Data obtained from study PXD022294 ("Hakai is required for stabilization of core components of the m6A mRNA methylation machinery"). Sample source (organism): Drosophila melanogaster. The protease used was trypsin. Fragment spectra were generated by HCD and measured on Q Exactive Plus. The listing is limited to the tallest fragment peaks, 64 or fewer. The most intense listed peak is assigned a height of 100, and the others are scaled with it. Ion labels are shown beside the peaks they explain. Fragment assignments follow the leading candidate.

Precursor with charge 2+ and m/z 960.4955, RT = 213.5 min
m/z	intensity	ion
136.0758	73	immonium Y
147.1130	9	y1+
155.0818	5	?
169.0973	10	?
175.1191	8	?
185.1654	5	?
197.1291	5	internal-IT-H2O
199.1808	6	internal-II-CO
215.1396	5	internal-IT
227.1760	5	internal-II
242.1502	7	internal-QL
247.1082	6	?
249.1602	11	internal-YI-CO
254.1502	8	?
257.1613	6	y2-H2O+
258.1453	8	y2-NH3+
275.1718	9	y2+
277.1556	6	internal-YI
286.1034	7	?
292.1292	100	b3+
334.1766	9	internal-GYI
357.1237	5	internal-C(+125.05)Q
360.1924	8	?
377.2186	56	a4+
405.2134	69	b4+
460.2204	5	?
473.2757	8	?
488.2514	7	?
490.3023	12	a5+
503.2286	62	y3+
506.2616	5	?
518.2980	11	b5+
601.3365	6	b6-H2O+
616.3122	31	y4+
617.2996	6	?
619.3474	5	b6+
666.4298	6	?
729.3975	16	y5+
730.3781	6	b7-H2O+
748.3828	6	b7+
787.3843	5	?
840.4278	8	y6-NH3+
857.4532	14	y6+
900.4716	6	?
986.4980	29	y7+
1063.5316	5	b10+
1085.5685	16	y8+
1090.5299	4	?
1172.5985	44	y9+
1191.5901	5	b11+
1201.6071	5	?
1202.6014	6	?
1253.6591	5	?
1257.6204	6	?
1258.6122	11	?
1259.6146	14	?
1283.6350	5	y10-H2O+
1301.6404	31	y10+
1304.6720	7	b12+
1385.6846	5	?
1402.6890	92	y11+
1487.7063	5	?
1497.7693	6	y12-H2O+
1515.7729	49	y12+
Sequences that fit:
  AGYIITESVEQLLC(+125.05)QK - confident
Modified residues: N-ethylmaleimide on C14 | Precursor mass error: +2.8 ppm | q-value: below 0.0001 | From protein: Methionine--tRNA ligase, cytoplasmic (MetRS, A1ZBE9) | Position in protein: 366-381 | Stretches of unproven order: A1-Y3